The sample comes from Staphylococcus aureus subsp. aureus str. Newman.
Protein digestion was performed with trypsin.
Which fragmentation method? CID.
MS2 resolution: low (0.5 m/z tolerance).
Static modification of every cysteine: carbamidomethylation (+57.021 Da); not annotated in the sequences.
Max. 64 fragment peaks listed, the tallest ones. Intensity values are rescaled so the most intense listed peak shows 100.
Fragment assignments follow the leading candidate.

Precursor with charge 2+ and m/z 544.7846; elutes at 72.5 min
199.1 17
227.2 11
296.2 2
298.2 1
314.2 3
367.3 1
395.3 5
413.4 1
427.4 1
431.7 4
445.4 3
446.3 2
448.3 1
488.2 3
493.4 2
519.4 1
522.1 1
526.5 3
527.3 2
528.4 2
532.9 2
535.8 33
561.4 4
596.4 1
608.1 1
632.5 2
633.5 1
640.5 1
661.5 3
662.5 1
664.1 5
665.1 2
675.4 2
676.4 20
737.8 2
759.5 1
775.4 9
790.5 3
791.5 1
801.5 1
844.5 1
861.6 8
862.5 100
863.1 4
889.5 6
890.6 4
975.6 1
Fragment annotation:
- 561.4: y4
- 676.4: y5 +D
- 775.4: y6 +V
- 862.5: y7 +S
- 431.7: y7++
- 227.2: b2 +LI
- 528.4: b5 +SVD
- 296.2: b3-H2O
- 395.3: b4-H2O
- 199.1: a2
- 535.8: precursor-H2O++
Sequence: LISVDDNFR[+10.0083]
Probability correct: 0.99
Formula: C41[13C]6H75N9[15N]4O16 | Calculated mass: 1087.5537 Da | Intensity explained: 72% | Backbone bonds with an ion: 4 of 8 | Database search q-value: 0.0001 | Protein: Signal transduction protein TRAP (traP, Q7A2Q4) | Organism: Staphylococcus aureus | Observed mass: 1087.555 Da | Residues the ladder does not order: D6-R9